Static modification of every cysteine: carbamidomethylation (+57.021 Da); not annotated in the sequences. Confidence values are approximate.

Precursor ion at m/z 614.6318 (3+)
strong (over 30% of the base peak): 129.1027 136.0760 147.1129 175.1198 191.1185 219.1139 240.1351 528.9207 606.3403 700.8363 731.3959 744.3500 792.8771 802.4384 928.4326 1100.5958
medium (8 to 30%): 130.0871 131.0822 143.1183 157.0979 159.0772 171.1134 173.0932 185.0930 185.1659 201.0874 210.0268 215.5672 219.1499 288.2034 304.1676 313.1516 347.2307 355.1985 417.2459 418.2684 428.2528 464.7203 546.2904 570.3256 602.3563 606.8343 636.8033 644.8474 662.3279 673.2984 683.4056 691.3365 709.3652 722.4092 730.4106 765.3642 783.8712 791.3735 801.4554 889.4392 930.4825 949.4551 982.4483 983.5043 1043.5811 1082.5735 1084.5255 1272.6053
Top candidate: ASVPSGASTGVHEACE[Methyl]LR
Confidence: toss-up
Also possible: ASVPSGASTGVHE[Methyl]ACELR, long shot; ASVPSGASTGVHEACELR[Methyl], long shot
Peaks accounted for (top candidate): y15^2 792.88, y14^2 744.35, y15^3 528.92, y13^2 700.84, y7 928.43, y1 175.12, b3-18 240.14, y6 791.37, y2 288.20, y5 662.33, y11^2 636.80, y9 1084.53, y7^2 464.72, b2 159.08, b4 355.20, y15-18^2 783.87, a2 131.08, y11 1272.61, int. PSGA 313.15

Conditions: Taxon: Ectocarpus siliculosus. The sample: strain: Ec32; material: histones from isolated nuclei; extract: acid-extracted histones, SDS-PAGE gel band, protease digest. Protease for the digest: trypsin. The peptide ions were fragmented by HCD; the mass spectrometer was Q Exactive HF-X.